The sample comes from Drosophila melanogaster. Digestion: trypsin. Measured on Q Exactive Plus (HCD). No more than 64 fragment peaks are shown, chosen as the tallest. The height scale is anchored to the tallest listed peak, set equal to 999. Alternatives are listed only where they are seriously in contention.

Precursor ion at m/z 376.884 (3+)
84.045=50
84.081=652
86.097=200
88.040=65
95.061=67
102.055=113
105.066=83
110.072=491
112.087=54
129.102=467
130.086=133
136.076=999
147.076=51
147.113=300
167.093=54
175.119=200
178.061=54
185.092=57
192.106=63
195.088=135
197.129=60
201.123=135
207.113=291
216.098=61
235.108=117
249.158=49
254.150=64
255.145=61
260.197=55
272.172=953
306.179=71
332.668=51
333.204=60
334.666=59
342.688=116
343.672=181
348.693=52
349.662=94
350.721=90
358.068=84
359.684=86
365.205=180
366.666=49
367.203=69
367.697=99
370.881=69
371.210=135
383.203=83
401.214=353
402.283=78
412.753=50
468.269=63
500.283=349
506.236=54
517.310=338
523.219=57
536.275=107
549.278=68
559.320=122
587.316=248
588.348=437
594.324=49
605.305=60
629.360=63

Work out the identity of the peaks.
84.045 is imm. E-H2O, 84.081 is imm. K-NH3, 102.055 is imm. E, 112.087 is imm. R-NH3, 129.102 is b2^2, 175.119 is y1, 192.106 is y3-H2O^2, 255.145 is y2-NH3, 272.172 is y2, 306.179 is b6-H2O^2, 342.688 is y6^2, 370.881 is p-H2O^3, 371.210 is p-NH3^3, 383.203 is y3-H2O, 401.214 is y3, 500.283 is y4, 587.316 is y5, 629.360 is b6

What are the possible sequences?
KKTSPSVEPR, probability 99%

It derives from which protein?
CIN85 and CD2AP related, isoform J (cindr, A0A0B4KI34), residues 749 to 758.